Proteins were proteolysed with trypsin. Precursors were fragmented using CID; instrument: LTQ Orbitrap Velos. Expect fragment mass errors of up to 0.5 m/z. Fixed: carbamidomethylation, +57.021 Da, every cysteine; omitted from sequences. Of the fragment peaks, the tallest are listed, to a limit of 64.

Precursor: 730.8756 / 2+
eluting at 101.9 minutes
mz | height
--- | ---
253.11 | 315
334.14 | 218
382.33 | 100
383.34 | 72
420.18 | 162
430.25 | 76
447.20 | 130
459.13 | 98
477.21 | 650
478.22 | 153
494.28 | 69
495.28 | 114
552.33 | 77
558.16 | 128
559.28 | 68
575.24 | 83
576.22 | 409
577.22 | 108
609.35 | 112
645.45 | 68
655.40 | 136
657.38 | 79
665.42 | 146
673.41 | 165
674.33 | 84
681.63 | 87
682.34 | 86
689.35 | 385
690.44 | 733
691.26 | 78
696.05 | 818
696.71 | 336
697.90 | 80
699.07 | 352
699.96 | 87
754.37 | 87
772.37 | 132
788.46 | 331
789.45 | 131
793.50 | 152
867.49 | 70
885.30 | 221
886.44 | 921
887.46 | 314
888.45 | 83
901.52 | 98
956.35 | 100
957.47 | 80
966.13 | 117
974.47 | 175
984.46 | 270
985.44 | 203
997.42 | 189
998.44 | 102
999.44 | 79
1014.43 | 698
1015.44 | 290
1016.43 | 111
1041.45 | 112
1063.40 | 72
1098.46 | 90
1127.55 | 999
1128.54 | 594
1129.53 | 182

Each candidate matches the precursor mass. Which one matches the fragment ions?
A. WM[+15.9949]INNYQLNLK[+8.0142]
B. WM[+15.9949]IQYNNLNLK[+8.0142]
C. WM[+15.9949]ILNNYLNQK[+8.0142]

B, sequence WM[+15.9949]IQYNNLNLK[+8.0142]. Match counts for b and y ions: 7 for A, 10 for B and 8 for C.

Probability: 95%
Labelled peaks:
b2	334.14
y3	382.33
b3	447.20
y4-H2O	477.21
y4-H2O isotope	478.22
y4	495.28
b4-NH3	558.16
b4	575.24
y5	609.35
y7	886.44
y7 isotope	887.46
y8-NH3	997.42
y8-NH3 isotope	998.44
y8	1014.43
y8 isotope	1015.44
y9	1127.55
y9 isotope	1128.54